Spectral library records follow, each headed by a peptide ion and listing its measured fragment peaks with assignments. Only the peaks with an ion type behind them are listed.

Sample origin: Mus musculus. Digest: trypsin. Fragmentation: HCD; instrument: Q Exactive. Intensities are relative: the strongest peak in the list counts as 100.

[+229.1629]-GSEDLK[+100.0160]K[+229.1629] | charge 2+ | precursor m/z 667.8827
230.170	100	tag ion
259.197	4	a1
287.192	10	b1
346.228	6	a2
374.224	11	b2
376.276	59	y1
475.272	9	a3
503.266	16	b3
600.284	3	b4-H2O
604.387	8	y2
618.294	89	b4
658.877	6	precursor-H2O++
659.379	8	precursor-H2O++ iso1
703.383	5	a5
717.470	26	y3
731.378	17	b5
832.496	4	y4
931.495	4	a6
959.488	13	b6
1048.570	4	y6
Probability correct: 90%

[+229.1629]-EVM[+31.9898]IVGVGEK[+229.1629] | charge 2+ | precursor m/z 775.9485
102.056	2	imm(E)
230.170	100	tag ion
263.106	4	int(VM[+31.9898])
331.218	20	a1
359.213	48	b1
376.191	3	int(VM[+31.9898]I)
376.276	40	y1
430.287	7	a2
458.282	21	b2
487.308	4	y2-H2O
505.318	7	y2
562.341	39	y3
593.320	3	a3
621.312	55	b3
661.412	6	y4
706.401	20	a4
718.430	33	y5
734.397	27	b4
805.472	4	a5
817.499	17	y6
833.464	20	b5
872.469	4	b6-H2O
890.487	23	b6
930.582	5	y7
961.561	3	a7
989.556	12	b7
1046.572	4	b8
1093.611	4	y8
1175.611	3	b9
1192.681	5	y9
Probability correct: 90%